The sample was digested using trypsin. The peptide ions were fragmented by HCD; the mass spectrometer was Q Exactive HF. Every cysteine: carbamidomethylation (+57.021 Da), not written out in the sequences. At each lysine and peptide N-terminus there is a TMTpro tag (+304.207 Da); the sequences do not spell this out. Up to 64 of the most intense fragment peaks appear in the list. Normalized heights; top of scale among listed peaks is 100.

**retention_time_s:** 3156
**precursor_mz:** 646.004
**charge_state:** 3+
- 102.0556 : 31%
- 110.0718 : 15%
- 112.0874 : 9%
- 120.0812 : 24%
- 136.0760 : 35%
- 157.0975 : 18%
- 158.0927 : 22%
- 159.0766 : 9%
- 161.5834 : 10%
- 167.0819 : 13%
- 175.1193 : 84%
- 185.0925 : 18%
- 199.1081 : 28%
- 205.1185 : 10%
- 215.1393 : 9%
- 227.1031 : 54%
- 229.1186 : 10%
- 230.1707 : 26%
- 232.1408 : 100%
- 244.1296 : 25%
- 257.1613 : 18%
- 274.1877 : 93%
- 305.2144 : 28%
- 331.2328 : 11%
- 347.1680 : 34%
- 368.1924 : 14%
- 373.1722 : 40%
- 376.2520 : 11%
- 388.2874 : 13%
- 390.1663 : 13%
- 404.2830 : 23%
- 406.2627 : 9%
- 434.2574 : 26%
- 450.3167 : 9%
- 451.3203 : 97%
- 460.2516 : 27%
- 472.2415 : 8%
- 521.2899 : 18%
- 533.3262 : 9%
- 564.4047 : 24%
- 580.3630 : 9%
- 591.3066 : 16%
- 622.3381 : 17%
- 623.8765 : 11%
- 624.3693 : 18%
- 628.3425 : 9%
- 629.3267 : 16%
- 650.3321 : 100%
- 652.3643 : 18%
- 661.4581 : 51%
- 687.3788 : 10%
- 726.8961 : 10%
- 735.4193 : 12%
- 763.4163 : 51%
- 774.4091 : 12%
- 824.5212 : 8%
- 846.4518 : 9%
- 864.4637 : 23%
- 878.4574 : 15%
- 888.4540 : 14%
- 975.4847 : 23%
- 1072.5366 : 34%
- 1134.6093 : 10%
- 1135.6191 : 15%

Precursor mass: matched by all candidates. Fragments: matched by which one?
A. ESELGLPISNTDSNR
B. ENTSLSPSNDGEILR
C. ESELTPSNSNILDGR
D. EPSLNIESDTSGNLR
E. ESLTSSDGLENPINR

The answer is C.

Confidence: 99%
Interpreted peaks:
ion	m/z
y1	175.1193
y2	232.1408
y3	347.1680
y4	460.2516
y6	687.3788
y7	774.4091
y8	888.4540
y9	975.4847
y10	1072.5366
b1	434.2574
b2	521.2899
b3	650.3321
b4	763.4163
b5	864.4637
y1-NH3	158.0927
b5-H2O	846.4518
a1	406.2627
a3	622.3381
a4	735.4193
imm. E	102.0556
imm. R-NH3	112.0874
intact tag	305.2144